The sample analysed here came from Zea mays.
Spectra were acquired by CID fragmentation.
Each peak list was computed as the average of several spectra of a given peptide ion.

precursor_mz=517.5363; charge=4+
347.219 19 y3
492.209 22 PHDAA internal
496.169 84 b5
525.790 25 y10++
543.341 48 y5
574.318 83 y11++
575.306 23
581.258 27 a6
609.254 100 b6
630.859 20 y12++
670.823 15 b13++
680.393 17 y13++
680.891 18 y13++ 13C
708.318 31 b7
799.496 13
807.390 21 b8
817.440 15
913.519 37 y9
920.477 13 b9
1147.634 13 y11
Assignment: HADGDLVVLPHDAALPVSLK (0.99)
PTMs: none
Formula: C93H151N25O28
Calculated monoisotopic mass: 2066.1160 Da